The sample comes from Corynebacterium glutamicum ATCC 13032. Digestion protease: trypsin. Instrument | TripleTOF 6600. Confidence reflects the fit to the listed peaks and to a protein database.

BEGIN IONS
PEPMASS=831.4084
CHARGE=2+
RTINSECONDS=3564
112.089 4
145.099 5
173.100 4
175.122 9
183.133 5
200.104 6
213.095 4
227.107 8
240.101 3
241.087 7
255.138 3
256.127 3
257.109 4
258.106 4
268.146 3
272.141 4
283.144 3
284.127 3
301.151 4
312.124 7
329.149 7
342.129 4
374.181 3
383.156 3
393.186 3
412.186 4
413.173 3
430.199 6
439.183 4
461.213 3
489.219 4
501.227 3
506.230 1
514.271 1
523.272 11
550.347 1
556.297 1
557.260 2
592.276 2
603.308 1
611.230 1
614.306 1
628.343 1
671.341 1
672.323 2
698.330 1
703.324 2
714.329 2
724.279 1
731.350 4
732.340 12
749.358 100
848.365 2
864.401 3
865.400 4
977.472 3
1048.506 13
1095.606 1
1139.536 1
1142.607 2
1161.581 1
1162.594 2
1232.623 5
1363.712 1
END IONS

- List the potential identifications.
  TAQEALAIDPEFSNR (high, 99%)

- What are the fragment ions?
  imm(R-NH3)	112.089
a2	145.099
y1	175.122
int(AQ)	200.104
b3-H2O	283.144
b3-NH3	284.127
b3	301.151
int(AQE)	329.149
int(DPE)	342.129
b4-H2O	412.186
b4-NH3	413.173
b4	430.199
b5	501.227
y4-NH3	506.230
y4	523.272
b6	614.306
y12-H2O(2+)	672.323
y6-H2O	731.350
y6-NH3	732.340
y6	749.358
y7	864.401
y8	977.472
y9	1048.506
b11	1139.536
y10	1161.581
y11	1232.623